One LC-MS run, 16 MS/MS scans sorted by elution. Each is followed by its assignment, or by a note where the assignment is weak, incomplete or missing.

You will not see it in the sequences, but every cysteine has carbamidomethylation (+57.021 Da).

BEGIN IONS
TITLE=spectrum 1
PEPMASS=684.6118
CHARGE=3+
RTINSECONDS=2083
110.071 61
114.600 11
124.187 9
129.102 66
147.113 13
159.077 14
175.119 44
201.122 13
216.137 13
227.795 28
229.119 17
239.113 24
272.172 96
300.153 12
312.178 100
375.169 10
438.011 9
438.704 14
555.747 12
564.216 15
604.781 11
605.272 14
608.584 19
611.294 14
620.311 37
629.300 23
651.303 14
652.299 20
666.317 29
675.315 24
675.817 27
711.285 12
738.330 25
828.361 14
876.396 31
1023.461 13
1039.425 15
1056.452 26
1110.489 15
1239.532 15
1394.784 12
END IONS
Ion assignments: none
Suggested sequence: none found

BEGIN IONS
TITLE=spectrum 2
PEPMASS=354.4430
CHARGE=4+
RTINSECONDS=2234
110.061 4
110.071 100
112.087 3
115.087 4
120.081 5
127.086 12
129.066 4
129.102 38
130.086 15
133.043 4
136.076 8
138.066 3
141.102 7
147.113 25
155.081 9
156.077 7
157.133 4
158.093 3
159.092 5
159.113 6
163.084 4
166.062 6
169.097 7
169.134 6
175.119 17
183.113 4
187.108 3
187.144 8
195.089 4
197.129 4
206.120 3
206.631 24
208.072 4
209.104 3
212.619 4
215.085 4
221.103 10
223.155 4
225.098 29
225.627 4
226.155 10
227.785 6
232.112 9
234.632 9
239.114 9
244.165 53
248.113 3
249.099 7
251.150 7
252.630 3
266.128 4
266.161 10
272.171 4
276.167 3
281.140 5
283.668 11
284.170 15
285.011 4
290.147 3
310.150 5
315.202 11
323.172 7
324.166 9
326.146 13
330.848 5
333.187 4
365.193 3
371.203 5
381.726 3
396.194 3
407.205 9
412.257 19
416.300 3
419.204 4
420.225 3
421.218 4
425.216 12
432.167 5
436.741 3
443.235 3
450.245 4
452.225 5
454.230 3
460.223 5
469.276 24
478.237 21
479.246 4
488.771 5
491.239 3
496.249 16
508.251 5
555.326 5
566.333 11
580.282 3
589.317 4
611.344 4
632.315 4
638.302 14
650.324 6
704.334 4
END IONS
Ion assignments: y1+ +K = 147.113; y2+ +H = 284.170; y8++ = 488.771; b2+ +SH = 225.098; b3+ +T = 326.146; b7++ = 396.194; b8++ +Q = 460.223; y1-H2O+ = 129.102; y1-NH3+ = 130.086; y2-H2O+ = 266.161; y7-NH3++ = 436.741; b4-H2O+ = 421.218; b5-H2O+ = 508.251; int. HQV = 365.193; imm H = 110.071
Suggested sequence: SHTLSQHQVIHK (fairly confident)
Precursor error: -3.4 ppm | Cleavages seen: 7 of 11 | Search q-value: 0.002
Another precursor seems to contribute: SVHTAPGPAPK [z=3] - b2+ = 187.108; y2+ = 244.165; y3+ = 315.202; b3+ = 324.166; y4+ = 412.257; b4+ = 425.216; y5+ = 469.276; b5+ = 496.249; y6+ = 566.333; b7+ = 650.324

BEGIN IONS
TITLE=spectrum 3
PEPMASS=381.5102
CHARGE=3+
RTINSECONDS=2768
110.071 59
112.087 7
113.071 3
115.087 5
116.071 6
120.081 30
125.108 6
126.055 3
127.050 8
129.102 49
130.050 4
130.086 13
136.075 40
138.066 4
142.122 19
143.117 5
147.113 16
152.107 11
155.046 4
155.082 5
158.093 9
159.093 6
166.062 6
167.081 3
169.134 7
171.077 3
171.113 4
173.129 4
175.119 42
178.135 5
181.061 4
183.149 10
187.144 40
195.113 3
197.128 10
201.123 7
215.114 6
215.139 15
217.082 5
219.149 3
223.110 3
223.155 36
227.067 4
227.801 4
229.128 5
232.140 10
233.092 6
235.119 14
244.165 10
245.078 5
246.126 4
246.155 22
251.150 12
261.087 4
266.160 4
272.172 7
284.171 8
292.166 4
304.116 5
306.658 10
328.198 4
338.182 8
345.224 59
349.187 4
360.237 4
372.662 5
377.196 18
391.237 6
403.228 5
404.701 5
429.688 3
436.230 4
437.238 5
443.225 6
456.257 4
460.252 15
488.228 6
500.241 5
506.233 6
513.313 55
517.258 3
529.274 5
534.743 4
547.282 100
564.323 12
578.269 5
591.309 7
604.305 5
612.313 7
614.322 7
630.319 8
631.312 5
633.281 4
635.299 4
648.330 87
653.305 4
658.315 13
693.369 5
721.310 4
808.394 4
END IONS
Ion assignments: y1+ +K = 147.113; y3+ +GR = 360.237; y5+ +GF = 564.323; y6+ +E = 693.369; y7+ +D = 808.394; y7++ = 404.701; y1-H2O+ = 129.102; y1-NH3+ = 130.086; y6-H2O++ = 338.182; y9-NH3++ = 534.743; b2-NH3+ = 155.046; imm R-NH3 = 112.087; imm F = 120.081; imm Y = 136.075
Suggested sequence: GNYDEGFGRK (tentative)

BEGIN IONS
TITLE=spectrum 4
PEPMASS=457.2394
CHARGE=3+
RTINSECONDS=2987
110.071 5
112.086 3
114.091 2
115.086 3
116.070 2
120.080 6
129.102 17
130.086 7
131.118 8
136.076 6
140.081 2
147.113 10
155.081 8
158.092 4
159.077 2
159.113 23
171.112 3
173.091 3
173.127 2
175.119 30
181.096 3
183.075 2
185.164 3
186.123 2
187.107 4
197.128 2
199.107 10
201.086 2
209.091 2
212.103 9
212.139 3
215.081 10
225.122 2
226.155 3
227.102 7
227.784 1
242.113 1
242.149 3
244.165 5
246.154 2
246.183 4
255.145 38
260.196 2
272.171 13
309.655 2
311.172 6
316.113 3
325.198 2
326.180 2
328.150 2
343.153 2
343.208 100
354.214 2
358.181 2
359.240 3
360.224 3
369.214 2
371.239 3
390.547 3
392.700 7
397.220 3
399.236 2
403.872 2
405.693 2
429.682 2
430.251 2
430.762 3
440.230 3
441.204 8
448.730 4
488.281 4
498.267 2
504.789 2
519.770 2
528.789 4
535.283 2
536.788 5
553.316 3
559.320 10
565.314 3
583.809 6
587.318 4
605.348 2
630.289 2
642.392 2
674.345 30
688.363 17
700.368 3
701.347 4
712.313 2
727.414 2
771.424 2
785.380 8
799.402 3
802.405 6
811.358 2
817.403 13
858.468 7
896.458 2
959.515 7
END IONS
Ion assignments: none
Suggested sequence: unidentified

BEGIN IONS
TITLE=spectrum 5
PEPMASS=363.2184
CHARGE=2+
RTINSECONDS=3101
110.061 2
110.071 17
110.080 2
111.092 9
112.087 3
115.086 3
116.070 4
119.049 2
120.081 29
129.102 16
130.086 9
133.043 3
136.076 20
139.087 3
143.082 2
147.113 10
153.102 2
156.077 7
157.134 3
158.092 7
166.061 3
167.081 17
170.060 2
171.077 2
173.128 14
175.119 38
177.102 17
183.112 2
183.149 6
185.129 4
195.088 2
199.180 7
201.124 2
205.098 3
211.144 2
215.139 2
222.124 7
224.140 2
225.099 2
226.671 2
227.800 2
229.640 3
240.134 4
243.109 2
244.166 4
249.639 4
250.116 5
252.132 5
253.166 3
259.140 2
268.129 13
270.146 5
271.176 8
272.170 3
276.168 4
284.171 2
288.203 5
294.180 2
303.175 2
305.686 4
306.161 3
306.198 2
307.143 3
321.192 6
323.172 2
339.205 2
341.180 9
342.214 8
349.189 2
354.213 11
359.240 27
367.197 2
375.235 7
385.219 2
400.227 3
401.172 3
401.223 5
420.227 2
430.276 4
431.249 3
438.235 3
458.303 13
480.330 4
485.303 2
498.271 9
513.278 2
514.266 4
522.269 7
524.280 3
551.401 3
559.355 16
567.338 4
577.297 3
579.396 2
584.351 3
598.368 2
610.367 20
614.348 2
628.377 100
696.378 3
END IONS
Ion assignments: none
Suggested sequence: unidentified

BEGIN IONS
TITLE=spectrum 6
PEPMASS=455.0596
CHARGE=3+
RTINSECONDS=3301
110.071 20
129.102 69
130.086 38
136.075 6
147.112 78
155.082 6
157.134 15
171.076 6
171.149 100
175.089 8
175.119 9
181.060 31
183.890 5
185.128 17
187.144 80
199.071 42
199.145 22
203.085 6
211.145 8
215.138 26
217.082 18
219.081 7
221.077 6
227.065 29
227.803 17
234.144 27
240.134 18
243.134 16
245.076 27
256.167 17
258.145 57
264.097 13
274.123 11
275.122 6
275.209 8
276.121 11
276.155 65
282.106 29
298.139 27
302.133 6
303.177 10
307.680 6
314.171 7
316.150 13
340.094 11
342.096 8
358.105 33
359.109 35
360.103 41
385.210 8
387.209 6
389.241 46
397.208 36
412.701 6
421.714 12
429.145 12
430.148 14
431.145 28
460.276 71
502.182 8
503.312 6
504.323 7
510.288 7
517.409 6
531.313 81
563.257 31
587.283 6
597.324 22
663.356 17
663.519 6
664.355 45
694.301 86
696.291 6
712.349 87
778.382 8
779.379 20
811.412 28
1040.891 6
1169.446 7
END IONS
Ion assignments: none
Suggested sequence: unknown
Part of the spectrum fits: VVDSLYSK [z=2] - y1+ = 147.112; b2+ = 199.145; y2+ = 234.144; b3+ = 314.171; y3+ = 397.208; y4+ = 510.288; y5+ = 597.324; y6+ = 712.349

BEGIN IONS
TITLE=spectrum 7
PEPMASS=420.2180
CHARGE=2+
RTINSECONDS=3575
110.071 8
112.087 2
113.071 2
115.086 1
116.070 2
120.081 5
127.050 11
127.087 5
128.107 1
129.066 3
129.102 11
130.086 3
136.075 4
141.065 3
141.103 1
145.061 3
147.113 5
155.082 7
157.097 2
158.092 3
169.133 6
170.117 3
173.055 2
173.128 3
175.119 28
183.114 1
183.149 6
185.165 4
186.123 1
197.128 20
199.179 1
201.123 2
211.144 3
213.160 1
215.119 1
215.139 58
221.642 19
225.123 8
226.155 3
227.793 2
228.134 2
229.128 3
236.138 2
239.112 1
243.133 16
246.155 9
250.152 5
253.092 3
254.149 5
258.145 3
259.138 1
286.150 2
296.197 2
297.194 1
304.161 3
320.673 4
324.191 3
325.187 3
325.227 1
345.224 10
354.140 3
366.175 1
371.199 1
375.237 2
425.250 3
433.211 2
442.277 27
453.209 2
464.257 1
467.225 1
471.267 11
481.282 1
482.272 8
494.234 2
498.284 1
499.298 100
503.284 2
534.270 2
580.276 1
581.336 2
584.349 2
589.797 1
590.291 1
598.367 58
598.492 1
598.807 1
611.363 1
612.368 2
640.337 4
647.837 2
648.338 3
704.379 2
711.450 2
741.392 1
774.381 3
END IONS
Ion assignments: none
Suggested sequence: no peptide assigned
Part of the spectrum fits: ELVGPVAR [z=2] - y1+ = 175.119; b2+ = 243.133; y2+ = 246.155; y3+ = 345.224; y4+ = 442.277; y5+ = 499.298; y6+ = 598.367; y7+ = 711.450

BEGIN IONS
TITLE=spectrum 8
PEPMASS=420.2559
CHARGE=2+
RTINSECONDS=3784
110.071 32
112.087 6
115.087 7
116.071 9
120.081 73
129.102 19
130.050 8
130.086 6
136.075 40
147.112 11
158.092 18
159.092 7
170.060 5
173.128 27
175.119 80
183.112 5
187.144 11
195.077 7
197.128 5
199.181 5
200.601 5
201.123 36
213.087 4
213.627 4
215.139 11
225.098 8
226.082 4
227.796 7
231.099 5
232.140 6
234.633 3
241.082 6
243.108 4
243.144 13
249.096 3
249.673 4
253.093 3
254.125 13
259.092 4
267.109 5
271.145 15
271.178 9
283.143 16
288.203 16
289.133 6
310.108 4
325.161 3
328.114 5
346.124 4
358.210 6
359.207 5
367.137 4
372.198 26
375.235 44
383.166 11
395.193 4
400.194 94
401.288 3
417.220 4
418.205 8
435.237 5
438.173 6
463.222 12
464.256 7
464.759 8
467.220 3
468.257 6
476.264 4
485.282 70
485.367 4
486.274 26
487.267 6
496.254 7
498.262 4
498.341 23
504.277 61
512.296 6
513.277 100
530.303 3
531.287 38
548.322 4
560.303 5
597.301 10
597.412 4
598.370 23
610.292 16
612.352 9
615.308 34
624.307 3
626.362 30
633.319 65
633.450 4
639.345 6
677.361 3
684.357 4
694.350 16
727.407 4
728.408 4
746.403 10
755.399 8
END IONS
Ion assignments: y1+ +R = 175.119; y2+ +I = 288.203; y3+ +I = 401.288; y4+ +P = 498.341; y4++ = 249.673; y5+ +V = 597.412; b2+ +QN = 243.108; y1-NH3+ = 158.092; y2-NH3+ = 271.178; b2-H2O+ = 225.098; b2-NH3+ = 226.082; imm R-NH3 = 112.087
Suggested sequence: QNVPIIR (leaning)

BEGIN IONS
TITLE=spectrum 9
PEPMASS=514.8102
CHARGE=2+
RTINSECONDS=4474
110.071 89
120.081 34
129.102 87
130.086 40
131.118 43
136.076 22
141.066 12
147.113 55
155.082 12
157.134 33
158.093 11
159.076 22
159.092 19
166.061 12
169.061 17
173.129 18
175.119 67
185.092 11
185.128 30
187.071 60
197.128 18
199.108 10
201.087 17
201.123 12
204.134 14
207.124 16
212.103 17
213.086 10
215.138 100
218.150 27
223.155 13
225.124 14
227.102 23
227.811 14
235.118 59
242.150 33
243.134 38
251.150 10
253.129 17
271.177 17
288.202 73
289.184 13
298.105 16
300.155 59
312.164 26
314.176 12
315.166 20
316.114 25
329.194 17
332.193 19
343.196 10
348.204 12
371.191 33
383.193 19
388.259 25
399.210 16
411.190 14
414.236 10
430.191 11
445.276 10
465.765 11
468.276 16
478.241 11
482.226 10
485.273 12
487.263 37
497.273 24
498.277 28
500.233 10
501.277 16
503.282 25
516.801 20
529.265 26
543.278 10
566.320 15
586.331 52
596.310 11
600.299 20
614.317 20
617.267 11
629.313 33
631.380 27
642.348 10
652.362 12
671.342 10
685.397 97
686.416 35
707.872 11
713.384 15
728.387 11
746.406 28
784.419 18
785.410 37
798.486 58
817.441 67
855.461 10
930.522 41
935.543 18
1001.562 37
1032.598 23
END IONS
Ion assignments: y1+ +K = 147.113; y2+ +G = 204.134; y3+ +Q = 332.193; y4+ +L = 445.276; y7+ +GLA = 686.416; b3+ +QTI = 343.196; y1-H2O+ = 129.102; y1-NH3+ = 130.086; y3-NH3+ = 315.166; b2-H2O+ = 212.103; b2-NH3+ = 213.086; b4-NH3+ = 383.193
Suggested sequence: QTIGLALQGK (leaning)
Another precursor seems to contribute: LEGELALADKDVAAK [z=3] - y2+ = 218.150; b2+ = 243.134; y3+ = 289.184; b3+ = 300.155; y5+ = 503.282; y6+ = 631.380; y7+ = 746.406; y8+ = 817.441; y9+ = 930.522; y10+ = 1001.562

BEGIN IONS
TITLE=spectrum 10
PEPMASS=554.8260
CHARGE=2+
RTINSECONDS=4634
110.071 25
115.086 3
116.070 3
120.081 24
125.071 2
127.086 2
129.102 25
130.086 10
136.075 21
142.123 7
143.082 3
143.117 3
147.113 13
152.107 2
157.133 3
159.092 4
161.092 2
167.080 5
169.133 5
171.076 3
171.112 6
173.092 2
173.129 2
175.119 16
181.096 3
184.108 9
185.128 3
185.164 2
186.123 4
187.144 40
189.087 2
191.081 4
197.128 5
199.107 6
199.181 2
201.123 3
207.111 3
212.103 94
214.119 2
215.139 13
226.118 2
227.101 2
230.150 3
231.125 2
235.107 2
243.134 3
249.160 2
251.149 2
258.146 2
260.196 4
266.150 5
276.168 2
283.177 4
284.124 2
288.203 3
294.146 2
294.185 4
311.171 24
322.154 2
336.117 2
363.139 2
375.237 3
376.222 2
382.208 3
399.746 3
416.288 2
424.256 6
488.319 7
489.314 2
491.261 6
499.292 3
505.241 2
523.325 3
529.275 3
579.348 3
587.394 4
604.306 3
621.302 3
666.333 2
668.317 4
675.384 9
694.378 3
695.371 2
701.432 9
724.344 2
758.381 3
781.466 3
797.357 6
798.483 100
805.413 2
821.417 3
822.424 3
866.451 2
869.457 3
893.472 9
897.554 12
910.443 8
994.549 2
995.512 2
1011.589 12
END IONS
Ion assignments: none
Suggested sequence: no confident match

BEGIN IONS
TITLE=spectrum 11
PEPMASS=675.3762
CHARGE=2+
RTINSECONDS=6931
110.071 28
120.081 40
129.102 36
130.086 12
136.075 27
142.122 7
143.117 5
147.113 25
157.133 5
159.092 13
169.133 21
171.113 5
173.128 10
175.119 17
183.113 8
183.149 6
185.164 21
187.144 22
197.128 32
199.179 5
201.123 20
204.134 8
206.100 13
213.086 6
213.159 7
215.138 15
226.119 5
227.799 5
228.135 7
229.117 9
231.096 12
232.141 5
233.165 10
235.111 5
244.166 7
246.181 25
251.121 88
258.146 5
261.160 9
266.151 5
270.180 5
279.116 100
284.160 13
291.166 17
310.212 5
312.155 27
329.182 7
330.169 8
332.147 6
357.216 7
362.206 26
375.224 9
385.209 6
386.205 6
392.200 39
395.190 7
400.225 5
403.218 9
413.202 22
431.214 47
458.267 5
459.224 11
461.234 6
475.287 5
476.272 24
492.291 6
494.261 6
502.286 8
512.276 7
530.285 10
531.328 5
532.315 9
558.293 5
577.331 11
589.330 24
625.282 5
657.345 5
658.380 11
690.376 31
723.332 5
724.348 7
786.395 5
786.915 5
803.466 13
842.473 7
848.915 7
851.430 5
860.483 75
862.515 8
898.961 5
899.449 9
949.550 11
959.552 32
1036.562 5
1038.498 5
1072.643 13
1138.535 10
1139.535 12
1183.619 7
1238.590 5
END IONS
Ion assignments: none
Suggested sequence: not identified

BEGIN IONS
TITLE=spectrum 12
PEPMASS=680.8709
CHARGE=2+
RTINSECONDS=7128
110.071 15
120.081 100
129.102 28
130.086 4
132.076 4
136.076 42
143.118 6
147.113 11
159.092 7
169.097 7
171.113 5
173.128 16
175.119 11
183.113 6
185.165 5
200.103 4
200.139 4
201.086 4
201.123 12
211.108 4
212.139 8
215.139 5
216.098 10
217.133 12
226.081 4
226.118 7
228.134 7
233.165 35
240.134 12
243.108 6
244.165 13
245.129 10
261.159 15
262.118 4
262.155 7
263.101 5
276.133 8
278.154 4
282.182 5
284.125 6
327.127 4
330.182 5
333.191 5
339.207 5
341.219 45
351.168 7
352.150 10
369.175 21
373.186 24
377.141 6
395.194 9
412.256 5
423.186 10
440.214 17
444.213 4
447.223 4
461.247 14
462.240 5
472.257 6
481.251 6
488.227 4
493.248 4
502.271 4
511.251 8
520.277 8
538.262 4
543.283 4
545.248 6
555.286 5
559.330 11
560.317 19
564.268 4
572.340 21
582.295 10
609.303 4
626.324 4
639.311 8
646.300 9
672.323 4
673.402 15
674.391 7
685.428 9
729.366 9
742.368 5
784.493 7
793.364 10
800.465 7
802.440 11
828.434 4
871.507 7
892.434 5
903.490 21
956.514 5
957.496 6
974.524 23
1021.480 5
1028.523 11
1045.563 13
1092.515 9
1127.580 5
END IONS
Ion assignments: y1+ +K = 147.113; y2+ +P = 244.165; y3+ +P = 341.219; y4+ +A = 412.256; y7+ +FQL = 800.465; y8+ +A = 871.507; b3+ +GGF = 262.118; b4+ +D = 377.141; y1-H2O+ = 129.102; y1-NH3+ = 130.086; imm F = 120.081
Suggested sequence: GGFDLAFQLAPPK (fairly confident)
Precursor error: +6.3 ppm | Cleavages seen: 8 of 12 | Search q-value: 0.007

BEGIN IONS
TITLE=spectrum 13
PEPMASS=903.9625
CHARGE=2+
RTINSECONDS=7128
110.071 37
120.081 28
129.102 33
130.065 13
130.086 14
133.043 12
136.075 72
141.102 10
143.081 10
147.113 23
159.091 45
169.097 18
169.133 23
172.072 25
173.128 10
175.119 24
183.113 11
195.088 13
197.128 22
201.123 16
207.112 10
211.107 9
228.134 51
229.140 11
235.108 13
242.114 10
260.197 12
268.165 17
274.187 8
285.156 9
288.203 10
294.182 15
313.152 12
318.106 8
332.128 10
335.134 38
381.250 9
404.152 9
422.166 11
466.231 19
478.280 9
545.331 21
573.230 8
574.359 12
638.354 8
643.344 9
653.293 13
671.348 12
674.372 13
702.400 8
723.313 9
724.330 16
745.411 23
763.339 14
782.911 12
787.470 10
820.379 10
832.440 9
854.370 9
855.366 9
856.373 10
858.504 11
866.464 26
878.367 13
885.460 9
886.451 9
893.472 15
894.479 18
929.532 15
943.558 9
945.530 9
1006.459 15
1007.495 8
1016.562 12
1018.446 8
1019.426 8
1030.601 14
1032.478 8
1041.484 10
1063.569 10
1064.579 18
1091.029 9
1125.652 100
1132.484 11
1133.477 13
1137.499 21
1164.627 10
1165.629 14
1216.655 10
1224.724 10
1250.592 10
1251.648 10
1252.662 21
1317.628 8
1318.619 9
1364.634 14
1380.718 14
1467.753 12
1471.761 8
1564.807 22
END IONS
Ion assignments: none
Suggested sequence: no confident match

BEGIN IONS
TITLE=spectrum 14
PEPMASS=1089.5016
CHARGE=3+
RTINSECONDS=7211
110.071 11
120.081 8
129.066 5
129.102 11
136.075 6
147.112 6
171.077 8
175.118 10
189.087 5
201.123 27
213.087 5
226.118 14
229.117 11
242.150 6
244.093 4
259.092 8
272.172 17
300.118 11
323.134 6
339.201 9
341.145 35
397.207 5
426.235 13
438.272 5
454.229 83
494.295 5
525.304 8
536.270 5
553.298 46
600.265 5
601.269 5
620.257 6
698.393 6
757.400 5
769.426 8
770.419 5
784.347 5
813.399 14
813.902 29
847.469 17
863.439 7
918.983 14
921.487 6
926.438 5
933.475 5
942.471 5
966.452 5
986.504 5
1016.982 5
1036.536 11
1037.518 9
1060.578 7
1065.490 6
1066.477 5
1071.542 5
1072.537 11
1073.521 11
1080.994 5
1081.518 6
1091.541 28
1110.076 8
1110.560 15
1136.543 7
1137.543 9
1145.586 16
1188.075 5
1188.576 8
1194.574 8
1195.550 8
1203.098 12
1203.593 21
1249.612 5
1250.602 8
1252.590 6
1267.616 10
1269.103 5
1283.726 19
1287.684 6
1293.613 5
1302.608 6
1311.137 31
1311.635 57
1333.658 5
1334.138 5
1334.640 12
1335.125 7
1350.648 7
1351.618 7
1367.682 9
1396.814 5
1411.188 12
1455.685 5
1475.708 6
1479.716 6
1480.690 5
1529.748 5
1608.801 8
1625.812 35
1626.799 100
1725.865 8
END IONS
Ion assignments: none
Suggested sequence: none found

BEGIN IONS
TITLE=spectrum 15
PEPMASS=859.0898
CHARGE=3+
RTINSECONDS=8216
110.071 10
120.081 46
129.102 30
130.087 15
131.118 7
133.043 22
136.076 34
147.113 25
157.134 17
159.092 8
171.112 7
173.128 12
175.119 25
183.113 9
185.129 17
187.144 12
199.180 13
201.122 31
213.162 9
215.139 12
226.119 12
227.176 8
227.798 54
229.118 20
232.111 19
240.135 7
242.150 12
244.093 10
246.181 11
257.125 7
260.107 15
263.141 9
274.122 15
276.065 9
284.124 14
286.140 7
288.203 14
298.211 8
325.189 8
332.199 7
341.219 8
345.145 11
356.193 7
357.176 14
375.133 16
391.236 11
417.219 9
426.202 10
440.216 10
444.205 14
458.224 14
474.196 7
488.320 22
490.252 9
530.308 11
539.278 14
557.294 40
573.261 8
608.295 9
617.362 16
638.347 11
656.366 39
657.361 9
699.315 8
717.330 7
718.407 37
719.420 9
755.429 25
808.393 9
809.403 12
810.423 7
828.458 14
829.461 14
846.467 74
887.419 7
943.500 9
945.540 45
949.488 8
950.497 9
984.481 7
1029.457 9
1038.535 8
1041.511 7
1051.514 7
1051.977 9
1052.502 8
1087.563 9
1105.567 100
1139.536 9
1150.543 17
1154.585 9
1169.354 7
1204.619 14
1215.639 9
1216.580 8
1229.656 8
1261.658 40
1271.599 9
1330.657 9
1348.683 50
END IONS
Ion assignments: none
Suggested sequence: none found

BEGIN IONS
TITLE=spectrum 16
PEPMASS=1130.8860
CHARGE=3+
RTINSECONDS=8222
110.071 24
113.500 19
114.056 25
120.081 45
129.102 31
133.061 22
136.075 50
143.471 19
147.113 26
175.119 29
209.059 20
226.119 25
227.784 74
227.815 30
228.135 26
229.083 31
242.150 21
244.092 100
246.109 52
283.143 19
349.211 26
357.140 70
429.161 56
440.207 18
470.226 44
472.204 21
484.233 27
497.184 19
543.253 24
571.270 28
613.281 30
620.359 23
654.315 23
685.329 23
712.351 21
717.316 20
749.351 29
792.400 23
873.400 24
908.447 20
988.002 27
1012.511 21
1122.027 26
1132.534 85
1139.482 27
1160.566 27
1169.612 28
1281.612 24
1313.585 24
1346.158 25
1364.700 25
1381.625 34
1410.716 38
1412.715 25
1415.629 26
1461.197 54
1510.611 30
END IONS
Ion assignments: none
Suggested sequence: unidentified

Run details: The origin of the sample is Mus musculus. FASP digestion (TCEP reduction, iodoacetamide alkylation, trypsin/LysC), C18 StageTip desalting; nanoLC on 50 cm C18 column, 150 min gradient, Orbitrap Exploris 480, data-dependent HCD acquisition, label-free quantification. The proteins had been digested by trypsin. Precursors were fragmented using HCD; instrument: Orbitrap Exploris 480.